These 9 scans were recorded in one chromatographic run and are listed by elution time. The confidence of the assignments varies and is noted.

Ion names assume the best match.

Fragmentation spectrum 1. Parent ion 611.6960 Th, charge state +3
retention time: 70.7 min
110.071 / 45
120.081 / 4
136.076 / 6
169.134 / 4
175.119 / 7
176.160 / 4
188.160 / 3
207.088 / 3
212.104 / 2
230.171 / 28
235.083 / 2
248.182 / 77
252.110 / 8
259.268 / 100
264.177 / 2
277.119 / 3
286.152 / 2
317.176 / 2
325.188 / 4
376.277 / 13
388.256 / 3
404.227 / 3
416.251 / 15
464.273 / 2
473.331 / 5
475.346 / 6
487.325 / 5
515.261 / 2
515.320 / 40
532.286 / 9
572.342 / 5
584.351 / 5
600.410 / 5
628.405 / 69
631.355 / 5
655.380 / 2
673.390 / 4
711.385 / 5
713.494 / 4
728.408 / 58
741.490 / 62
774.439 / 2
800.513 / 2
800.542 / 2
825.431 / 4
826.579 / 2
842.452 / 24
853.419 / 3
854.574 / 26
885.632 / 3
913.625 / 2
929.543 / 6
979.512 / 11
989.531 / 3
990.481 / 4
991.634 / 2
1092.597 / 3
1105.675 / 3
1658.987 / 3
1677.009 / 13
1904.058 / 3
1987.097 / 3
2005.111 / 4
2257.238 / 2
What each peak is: 110.071 = H immonium; 175.119 = y(1); 212.104 = int. NP; 230.171 = whole tag; 252.110 = int. HN; 286.152 = y(2)-NH3; 325.188 = int. PVQ; 388.256 = a(1); 404.227 = y(3); 416.251 = b(1); 487.325 = a(2); 515.261 = y(4)-NH3; 515.320 = b(2); 532.286 = y(4); 600.410 = a(3); 628.405 = b(3); 631.355 = y(5); 711.385 = y(6)-NH3; 713.494 = a(4); 728.408 = y(6); 741.490 = b(4); 825.431 = y(7)-NH3; 826.579 = a(5); 842.452 = y(7); 854.574 = b(5); 979.512 = y(8); 991.634 = b(6); 1092.597 = y(9); 1105.675 = b(7)
Rank 1: (tmt)-WVIIIHNPVQTQR
Conf.: confident
Other possibilities: -
Mods: a TMT 6/10/11-plex tag on the N-terminus
Formula: C82[13C]4H138N23[15N]O20
Precursor mass error: +2.1 ppm

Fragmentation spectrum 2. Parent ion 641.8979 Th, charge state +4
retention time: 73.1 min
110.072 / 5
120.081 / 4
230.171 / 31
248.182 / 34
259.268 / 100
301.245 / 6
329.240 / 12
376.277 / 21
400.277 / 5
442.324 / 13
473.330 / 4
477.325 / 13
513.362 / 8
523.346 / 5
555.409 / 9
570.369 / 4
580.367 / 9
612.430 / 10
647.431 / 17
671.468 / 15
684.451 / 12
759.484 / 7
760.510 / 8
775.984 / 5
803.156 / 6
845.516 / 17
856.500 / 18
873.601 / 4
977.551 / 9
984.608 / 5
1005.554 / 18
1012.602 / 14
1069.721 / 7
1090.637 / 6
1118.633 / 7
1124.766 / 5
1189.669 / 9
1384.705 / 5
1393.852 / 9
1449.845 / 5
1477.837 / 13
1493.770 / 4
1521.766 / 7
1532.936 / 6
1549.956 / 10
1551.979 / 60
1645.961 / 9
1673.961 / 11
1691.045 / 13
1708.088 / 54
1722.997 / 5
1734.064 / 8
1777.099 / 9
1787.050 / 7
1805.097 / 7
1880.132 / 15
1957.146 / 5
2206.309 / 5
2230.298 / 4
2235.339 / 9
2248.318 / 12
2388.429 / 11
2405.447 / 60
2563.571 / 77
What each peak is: 230.171 = whole tag; 301.245 = a(1); 329.240 = b(1); 376.277 = y(1); 442.324 = b(2); 477.325 = y(2); 555.409 = b(3); 647.431 = y(4); 684.451 = b(4); 760.510 = y(5); 856.500 = b(6); 873.601 = y(6); 984.608 = a(7); 1012.602 = b(7); 1069.721 = y(8); 1477.837 = b(12)-NH3; 1551.979 = y(13); 1673.961 = b(14)-NH3; 1691.045 = y(14)-NH3; 1708.088 = y(14); 1787.050 = b(15)-NH3; 1805.097 = y(15)-H2O; 1880.132 = y(16); 1957.146 = b(17)-NH3; 2235.339 = y(19); 2563.571 = precursor
Rank 1: (tmt)-VLLEGN(deam)RPATGRPVLLGITK(tmt) as its M+1 isotope
Conf.: fairly confident
Other possibilities: -
Mods: a TMT 6/10/11-plex tag on the N-terminus, deamidation on N6 and a TMT 6/10/11-plex tag on K20
Formula: C110[13C]8H205N29[15N]2O31

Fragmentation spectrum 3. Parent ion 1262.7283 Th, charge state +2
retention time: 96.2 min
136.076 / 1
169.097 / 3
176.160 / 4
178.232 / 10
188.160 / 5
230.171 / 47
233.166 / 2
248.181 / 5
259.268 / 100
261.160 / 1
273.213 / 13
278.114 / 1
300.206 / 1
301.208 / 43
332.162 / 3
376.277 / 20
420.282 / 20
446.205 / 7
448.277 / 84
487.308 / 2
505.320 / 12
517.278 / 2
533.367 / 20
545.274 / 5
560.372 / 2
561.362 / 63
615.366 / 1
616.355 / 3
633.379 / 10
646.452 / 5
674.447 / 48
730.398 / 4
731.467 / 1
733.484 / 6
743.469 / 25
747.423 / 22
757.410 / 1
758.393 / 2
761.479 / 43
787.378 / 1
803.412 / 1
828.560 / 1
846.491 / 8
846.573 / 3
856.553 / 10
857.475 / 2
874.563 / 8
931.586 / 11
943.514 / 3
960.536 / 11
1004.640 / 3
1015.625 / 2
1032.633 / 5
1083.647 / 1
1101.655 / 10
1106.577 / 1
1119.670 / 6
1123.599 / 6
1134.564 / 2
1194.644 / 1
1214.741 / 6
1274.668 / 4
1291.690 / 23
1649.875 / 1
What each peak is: 136.076 = Y immonium; 169.097 = int. PA; 230.171 = whole tag; 233.166 = int. FI-CO; 261.160 = int. FI; 273.213 = a(1); 278.114 = int. YN; 301.208 = b(1); 332.162 = int. PAY; 376.277 = y(1); 420.282 = a(2); 446.205 = int. PAYN; 448.277 = b(2); 487.308 = y(2)-H2O; 505.320 = y(2); 533.367 = a(3); 545.274 = int. PAYNV; 561.362 = b(3); 615.366 = y(3)-H2O; 616.355 = y(3)-NH3; 633.379 = y(3); 646.452 = a(4); 674.447 = b(4); 730.398 = y(4)-NH3; 733.484 = a(5); 743.469 = b(5)-H2O; 747.423 = y(4); 761.479 = b(5); 846.491 = y(5); 846.573 = a(6); 856.553 = b(6)-H2O; 874.563 = b(6); 931.586 = b(7); 943.514 = y(6)-NH3; 960.536 = y(6); 1004.640 = a(8); 1032.633 = b(8); 1101.655 = b(9)-H2O; 1106.577 = y(7)-NH3; 1119.670 = b(9); 1123.599 = y(7); 1194.644 = y(8); 1214.741 = b(10)-H2O; 1274.668 = y(9)-NH3; 1291.690 = y(9); 1649.875 = y(13)
Rank 1: (tmt)-AFILSIGTSLPAYNVNQEK(tmt) as its M+1 isotope
Conf.: fairly confident
Other possibilities: -
Mods: a TMT 6/10/11-plex tag on the N-terminus and a TMT 6/10/11-plex tag on K19
Formula: C110[13C]8H189N25[15N]2O33

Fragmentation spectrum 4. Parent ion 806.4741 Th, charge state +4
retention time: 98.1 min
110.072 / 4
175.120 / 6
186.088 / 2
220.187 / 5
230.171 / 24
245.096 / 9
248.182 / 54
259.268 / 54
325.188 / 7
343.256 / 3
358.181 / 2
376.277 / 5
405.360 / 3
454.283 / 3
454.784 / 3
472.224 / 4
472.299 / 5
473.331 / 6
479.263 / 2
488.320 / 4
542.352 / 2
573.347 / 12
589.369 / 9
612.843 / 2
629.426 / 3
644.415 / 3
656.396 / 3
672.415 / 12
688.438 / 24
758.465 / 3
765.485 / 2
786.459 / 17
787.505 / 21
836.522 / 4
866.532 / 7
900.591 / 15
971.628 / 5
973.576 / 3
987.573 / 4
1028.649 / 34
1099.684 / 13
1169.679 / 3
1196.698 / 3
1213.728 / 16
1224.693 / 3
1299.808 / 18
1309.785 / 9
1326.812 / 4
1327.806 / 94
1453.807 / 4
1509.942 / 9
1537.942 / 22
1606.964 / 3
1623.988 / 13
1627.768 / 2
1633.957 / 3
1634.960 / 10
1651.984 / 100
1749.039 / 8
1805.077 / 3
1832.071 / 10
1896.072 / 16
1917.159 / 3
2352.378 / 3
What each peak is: 175.120 = y(1); 186.088 = int. NA; 230.171 = whole tag; 245.096 = int. PM(ox); 325.188 = int. PLN; 343.256 = b(1); 358.181 = int. PM(ox)I; 454.283 = b(2)-H2O; 472.224 = int. LNPM(ox); 472.299 = b(2); 488.320 = y(4); 542.352 = int. PSK(tmt); 573.347 = b(3); 589.369 = y(5); 656.396 = int. NPSK(tmt); 672.415 = b(4); 688.438 = y(6); 758.465 = a(5); 786.459 = b(5); 787.505 = y(7); 866.532 = int. PSK(tmt)PLN; 900.591 = y(8); 971.628 = y(9); 1028.649 = y(10); 1099.684 = y(11); 1196.698 = y(12)-NH3; 1213.728 = y(12); 1299.808 = a(8); 1309.785 = b(8)-H2O; 1326.812 = y(13); 1327.806 = b(8); 1509.942 = a(10); 1537.942 = b(10); 1623.988 = a(11); 1634.960 = b(11)-NH3; 1651.984 = b(11); 1749.039 = b(12); 1832.071 = b(13)-CH4SO; 1896.072 = b(13)
Rank 1: (tmt)-LETVNPSK(tmt)PLNPM(ox)INAGALVVTSLIR as its M+1 isotope
Conf.: fairly confident
Other possibilities: -
Mods: a TMT 6/10/11-plex tag on the N-terminus, a TMT 6/10/11-plex tag on K8 and oxidation on M13
Formula: C138[13C]8H251N35[15N]2O41S

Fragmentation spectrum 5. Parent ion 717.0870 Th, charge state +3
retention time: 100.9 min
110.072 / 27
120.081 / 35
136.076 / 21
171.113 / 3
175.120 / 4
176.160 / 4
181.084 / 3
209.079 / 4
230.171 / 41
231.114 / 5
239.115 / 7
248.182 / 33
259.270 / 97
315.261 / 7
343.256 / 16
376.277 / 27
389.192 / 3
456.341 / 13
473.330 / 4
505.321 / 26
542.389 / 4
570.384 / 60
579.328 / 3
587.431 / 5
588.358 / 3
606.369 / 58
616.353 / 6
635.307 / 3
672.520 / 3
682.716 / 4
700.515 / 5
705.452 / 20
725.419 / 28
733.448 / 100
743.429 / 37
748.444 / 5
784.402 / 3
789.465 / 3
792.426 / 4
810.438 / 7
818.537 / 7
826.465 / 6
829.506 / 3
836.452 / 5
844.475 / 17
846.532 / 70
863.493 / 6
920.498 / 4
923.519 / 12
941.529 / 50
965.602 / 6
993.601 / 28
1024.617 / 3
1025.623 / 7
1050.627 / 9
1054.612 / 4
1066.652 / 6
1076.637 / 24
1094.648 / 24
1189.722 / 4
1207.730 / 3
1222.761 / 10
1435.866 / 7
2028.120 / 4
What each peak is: 110.072 = H immonium; 120.081 = F immonium; 136.076 = Y immonium; 230.171 = whole tag; 239.115 = int. TH; 315.261 = a(1); 343.256 = b(1); 376.277 = y(1); 456.341 = b(2); 505.321 = y(2); 542.389 = a(3); 570.384 = b(3); 588.358 = y(3)-H2O; 606.369 = y(3); 705.452 = a(4); 725.419 = y(4)-H2O; 733.448 = b(4); 743.429 = y(4); 818.537 = a(5); 826.465 = y(5)-H2O; 829.506 = b(5)-NH3; 844.475 = y(5); 846.532 = b(5); 923.519 = y(6)-H2O; 941.529 = y(6); 965.602 = a(6); 993.601 = b(6); 1054.612 = y(7); 1066.652 = a(7); 1076.637 = b(7)-H2O; 1094.648 = b(7); 1189.722 = b(8)-H2O; 1207.730 = b(8)
Rank 1: (tmt)-LLNYLFTLPTHTEK(tmt) as its M+1 isotope
Conf.: confident
Other possibilities: -
Mods: a TMT 6/10/11-plex tag on the N-terminus and a TMT 6/10/11-plex tag on K14
Formula: C96[13C]8H164N20[15N]2O26

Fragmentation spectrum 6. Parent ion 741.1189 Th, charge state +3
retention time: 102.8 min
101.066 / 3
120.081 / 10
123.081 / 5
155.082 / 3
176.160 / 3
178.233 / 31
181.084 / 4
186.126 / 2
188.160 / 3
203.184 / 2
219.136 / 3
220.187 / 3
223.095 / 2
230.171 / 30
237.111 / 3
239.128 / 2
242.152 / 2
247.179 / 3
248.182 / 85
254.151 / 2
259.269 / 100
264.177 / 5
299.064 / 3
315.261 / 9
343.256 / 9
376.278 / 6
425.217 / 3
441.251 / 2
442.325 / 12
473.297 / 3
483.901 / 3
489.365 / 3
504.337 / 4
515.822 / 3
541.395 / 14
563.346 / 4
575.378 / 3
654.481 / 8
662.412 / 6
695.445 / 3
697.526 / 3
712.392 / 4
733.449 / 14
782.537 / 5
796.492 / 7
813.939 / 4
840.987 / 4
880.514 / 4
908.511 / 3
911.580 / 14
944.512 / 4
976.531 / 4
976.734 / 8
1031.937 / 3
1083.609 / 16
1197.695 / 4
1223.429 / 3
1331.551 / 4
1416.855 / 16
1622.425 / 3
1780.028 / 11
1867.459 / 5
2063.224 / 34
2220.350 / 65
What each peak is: 230.171 = whole tag; 315.261 = a(1); 343.256 = b(1); 442.325 = b(2); 541.395 = b(3); 654.481 = b(4); 695.445 = y(3); 782.537 = b(5); 796.492 = y(4); 908.511 = y(5)-NH3; 911.580 = b(6); 1083.609 = y(7); 2220.350 = precursor
Rank 1: (tmt)-IVVLQELLSAETYK(tmt)R as its M+1 isotope
Conf.: confident
Other possibilities: -
Mods: a TMT 6/10/11-plex tag on the N-terminus and a TMT 6/10/11-plex tag on K14
Formula: C96[13C]8H176N22[15N]2O28

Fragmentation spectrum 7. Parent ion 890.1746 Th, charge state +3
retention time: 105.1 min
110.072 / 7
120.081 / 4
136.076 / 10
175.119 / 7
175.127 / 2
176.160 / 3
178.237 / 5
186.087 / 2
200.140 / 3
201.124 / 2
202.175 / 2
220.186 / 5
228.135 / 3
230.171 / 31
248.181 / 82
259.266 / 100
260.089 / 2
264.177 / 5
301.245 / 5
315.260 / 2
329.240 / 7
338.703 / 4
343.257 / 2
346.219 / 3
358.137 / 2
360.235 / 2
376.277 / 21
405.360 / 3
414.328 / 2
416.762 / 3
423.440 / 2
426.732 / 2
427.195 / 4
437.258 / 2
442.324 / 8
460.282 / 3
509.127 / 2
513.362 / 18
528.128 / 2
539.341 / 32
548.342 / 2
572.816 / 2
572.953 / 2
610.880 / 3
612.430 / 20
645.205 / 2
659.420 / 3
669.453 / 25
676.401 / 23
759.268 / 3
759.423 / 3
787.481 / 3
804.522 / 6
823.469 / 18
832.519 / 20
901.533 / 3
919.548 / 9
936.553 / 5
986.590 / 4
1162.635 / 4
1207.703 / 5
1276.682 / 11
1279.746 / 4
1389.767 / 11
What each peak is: 110.072 = H immonium; 120.081 = F immonium; 136.076 = Y immonium; 186.087 = int. AN; 200.140 = int. NI-CO; 201.124 = int. SL; 228.135 = int. NI; 230.171 = whole tag; 260.089 = int. SN(deam)G; 301.245 = a(1); 329.240 = b(1); 338.703 = y(3)++; 358.137 = int. N(deam)GAN; 376.277 = y(1); 414.328 = a(2); 442.324 = b(2); 513.362 = b(3); 539.341 = y(2); 612.430 = b(4); 669.453 = b(5); 676.401 = y(3); 804.522 = a(6); 823.469 = y(4); 832.519 = b(6); 901.533 = b(7)-H2O; 919.548 = b(7); 936.553 = y(5); 1162.635 = b(10); 1207.703 = y(8); 1276.682 = b(11); 1389.767 = b(12)
Rank 1: (tmt)-VIAVGYSN(deam)GANIAASLLFHYK(tmt) as its M+1 isotope
Conf.: fairly confident
Other possibilities: -
Mods: a TMT 6/10/11-plex tag on the N-terminus, deamidation on N8 and a TMT 6/10/11-plex tag on K21
Formula: C119[13C]8H197N27[15N]2O33

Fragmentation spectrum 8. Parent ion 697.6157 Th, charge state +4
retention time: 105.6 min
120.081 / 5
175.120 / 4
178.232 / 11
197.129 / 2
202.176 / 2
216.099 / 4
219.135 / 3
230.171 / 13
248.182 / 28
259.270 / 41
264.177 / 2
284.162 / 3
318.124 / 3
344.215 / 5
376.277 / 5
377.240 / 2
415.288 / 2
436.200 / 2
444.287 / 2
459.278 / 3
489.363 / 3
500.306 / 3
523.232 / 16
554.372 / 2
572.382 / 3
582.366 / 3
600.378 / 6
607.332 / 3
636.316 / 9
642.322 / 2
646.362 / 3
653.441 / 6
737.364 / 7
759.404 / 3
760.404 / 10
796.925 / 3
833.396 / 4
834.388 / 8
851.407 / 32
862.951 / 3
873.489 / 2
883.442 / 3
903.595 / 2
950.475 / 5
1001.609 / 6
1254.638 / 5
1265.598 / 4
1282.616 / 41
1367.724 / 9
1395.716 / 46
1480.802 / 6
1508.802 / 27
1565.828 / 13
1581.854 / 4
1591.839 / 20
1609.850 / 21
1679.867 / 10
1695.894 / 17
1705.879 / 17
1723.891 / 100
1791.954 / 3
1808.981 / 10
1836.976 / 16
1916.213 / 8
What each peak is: 120.081 = F immonium; 175.120 = y(1); 216.099 = int. TN; 230.171 = whole tag; 318.124 = y(2)-NH3; 377.240 = b(1); 436.200 = y(3); 523.232 = y(4); 607.332 = b(3); 636.316 = y(5); 737.364 = y(6); 833.396 = y(7)-H2O; 834.388 = y(7)-NH3; 851.407 = y(7); 883.442 = b(5); 950.475 = y(8); 1265.598 = b(8)-NH3; 1367.724 = a(9); 1395.716 = b(9); 1480.802 = a(10); 1508.802 = b(10); 1581.854 = a(11); 1591.839 = b(11)-H2O; 1609.850 = b(11); 1695.894 = a(12); 1705.879 = b(12)-H2O; 1723.891 = b(12); 1808.981 = a(13); 1836.976 = b(13)
Rank 1: (tmt)-FTEFERNELITNLVNTLSTC(cam)R as its M+1 isotope
Conf.: confident
Other possibilities: -
Mods: a TMT 6/10/11-plex tag on the N-terminus and carbamidomethylation on C20
Formula: C118[13C]4H197N32[15N]O39S

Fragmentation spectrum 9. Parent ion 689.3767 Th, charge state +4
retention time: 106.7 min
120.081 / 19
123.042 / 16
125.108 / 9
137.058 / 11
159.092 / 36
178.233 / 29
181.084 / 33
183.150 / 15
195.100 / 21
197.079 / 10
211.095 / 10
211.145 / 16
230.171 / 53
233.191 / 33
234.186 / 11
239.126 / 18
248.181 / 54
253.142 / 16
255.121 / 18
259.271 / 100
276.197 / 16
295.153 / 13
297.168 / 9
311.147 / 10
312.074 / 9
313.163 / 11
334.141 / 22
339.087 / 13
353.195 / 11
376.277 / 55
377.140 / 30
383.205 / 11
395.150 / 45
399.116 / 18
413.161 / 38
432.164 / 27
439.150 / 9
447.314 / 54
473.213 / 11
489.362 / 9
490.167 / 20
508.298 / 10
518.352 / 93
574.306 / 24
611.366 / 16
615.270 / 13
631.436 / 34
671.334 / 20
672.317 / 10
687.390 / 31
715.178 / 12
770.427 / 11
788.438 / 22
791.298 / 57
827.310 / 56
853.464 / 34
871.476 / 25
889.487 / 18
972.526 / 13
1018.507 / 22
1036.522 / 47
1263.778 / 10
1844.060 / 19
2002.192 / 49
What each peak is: 120.081 = F immonium; 159.092 = W immonium; 230.171 = whole tag; 376.277 = y(1); 447.314 = y(2); 518.352 = y(3); 574.306 = b(3); 631.436 = y(4); 687.390 = b(4); 770.427 = b(5)-H2O; 788.438 = b(5); 871.476 = b(6)-H2O; 889.487 = b(6); 972.526 = b(7)-CH4SO; 1018.507 = b(7)-H2O; 1036.522 = b(7)
Rank 1: (tmt)-EQSITTM(ox)WLTSPLFNQLAAK(tmt) as its M+1 isotope
Conf.: tentative
Other possibilities: (tmt)-EQSITTM(ox)WLTSPLFN(deam)QLAAK(tmt) [tentative]; (tmt)-EQSITTM(ox)WLTSPLFNQ(deam)LAAK(tmt) [doubtful]
Either deamidation, or the instrument picked a heavier isotope.

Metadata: In terms of species, the sample is from Bacillus subtilis PY79. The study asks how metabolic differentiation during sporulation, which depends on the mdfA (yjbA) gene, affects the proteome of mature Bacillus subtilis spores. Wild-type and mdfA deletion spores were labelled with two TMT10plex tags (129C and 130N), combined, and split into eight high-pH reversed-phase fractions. Experimental condition: strain: PY79; material: mature spores; extract: high pH reversed-phase peptide fraction; fraction: 8. The proteins were cleaved with trypsin. Measured on Orbitrap Fusion.